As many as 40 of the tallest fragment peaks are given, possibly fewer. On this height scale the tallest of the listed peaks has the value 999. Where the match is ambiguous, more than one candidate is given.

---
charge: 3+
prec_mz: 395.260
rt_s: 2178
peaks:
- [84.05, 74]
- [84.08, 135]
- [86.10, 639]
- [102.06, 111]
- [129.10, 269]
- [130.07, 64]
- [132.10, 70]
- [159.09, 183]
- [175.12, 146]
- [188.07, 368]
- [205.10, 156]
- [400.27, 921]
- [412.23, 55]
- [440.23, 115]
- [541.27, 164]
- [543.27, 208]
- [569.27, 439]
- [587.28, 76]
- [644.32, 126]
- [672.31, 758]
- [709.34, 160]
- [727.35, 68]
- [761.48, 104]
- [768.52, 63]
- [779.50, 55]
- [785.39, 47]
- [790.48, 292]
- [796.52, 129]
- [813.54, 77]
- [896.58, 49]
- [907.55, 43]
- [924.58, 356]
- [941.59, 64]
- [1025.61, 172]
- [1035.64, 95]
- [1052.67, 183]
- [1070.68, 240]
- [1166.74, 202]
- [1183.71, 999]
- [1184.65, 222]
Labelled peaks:
imm(L/I): 86.10
b7: 924.58
b8: 1052.67
imm(K-NH3): 84.08
b6: 796.52
imm(E): 102.06
b8-NH3: 1035.64
imm(E-H2O): 84.05
y1: 132.10
a6: 768.52
b6-NH3: 779.50
a7: 896.58
b7-NH3: 907.55
Best hit: RRKELLQKL [fairly confident]
Molecular formula: C52H98N18O13
Calculated monoisotopic mass: 1182.7561 Da
Backbone bonds with an ion: 3 of 8
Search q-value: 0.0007
Organism: Homo sapiens
Precursor neutral mass: 1182.758 Da
Order taken from the database: R1-L6

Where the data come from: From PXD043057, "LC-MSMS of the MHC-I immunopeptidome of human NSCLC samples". Material from Homo sapiens was analysed. Conditions of this sample: material: lung tumor tissue; clinical group: non-small cell lung carcinoma; extract: MHC class I immunoprecipitation (W6/32), eluted peptides. Which protease was used? None; the peptides were measured undigested. These spectra were measured on orbitrap.